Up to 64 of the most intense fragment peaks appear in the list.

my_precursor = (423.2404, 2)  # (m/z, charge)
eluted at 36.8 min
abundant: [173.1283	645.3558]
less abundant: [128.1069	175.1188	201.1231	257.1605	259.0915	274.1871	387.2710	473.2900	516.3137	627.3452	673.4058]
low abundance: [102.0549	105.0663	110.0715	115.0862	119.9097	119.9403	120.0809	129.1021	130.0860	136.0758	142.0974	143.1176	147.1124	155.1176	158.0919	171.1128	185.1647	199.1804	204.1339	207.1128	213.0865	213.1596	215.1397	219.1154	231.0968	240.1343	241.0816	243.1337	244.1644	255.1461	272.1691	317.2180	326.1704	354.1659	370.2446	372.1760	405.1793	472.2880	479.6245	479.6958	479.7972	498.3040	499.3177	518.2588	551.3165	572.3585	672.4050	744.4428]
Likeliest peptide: SIEEIVR
Match confidence: 99%
Mass error: +1.0 ppm
Share of listed intensity explained: 75%
Source protein: Flap endonuclease 1 (FEN1, P39748)
Organism: Homo sapiens
Precursor neutral mass: 844.466 Da
Order taken from the database: S1-I2
Fragment matches: 102.0549 is imm(E); 158.0919 is y1-17; 173.1283 is a2; 175.1188 is y1; 185.1647 is internal-IV-28; 201.1231 is b2; 213.1596 is internal-IV; 215.1397 is internal-IE-28; 231.0968 is internal-EE-28; 241.0816 is internal-EE-18; 243.1337 is internal-IE; 257.1605 is y2-17; 259.0915 is internal-EE; 274.1871 is y2; 354.1659 is internal-IEE-18; 370.2446 is y3-17; 372.1760 is internal-IEE; 387.2710 is y3; 498.3040 is y4-18; 516.3137 is y4; 627.3452 is y5-18; 645.3558 is y5

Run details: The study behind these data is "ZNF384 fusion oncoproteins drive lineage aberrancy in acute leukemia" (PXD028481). The sample was sourced from Homo sapiens. The study investigates how ZNF384 fusion oncoproteins drive lineage-ambiguous acute leukemia. Here, RIME (rapid immunoprecipitation mass spectrometry of endogenous proteins) identifies chromatin-bound interaction partners of ZNF384 fusion proteins and wild-type ZNF384 compared with empty-vector controls, in triplicate. Digestion: trypsin. Spectra from Q Exactive, fragmentation method HCD.